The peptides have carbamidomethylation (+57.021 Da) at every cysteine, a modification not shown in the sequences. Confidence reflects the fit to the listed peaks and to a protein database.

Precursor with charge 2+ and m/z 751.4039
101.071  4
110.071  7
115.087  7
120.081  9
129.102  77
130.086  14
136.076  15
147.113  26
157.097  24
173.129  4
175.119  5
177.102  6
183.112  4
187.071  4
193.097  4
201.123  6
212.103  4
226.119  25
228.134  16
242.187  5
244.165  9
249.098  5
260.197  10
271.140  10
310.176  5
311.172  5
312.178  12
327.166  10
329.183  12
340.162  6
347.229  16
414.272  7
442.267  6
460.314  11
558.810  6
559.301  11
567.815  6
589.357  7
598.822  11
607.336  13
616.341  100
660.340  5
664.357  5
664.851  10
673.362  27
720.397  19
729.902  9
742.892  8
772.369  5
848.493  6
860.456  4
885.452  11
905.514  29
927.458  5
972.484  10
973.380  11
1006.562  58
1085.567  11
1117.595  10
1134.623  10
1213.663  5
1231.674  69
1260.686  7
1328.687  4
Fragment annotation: 147.113 [y1]; 260.197 [y2]; 347.229 [y3]; 460.314 [y4]; 589.357 [y5]; 720.397 [y6]; 848.493 [y7]; 905.514 [y8]; 1006.562 [y9]; 1134.623 [y10]; 567.815 [y10 2+]; 1231.674 [y11]; 616.341 [y11 2+]; 673.362 [y12 2+]; 129.102 [y1-H2O]; 130.086 [y1-NH3]; 242.187 [y2-H2O]; 1117.595 [y10-NH3]; 558.810 [y10-H2O 2+]; 559.301 [y10-NH3 2+]; 1213.663 [y11-H2O]; 607.336 [y11-H2O 2+]; 1328.687 [y12-NH3]; 664.357 [y12-H2O 2+]; 664.851 [y12-NH3 2+]; 173.129 [int LS-CO]; 183.112 [int LS-H2O]; 201.123 [int LS]; 212.103 [int NP]; 226.119 [int PQ]; 327.166 [int PQT]; 340.162 [int NPQ]; 101.071 [imm. Q]
Best hit: (+42.01)-INPQTGKMELSLK as its M+1 isotope, probability 60% / (+42.01)-IN(+0.98)PQTGKMELSLK, probability 30%
Deamidation and a 13C precursor both add about 1 Da.

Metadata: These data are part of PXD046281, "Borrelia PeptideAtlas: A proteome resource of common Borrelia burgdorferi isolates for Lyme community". Taxon: Borreliella burgdorferi. Recorded for this sample: run type: fraction series; strain: B31-5A4; extract: total proteome, high pH reversed-phase fractionation; fraction: fraction 7.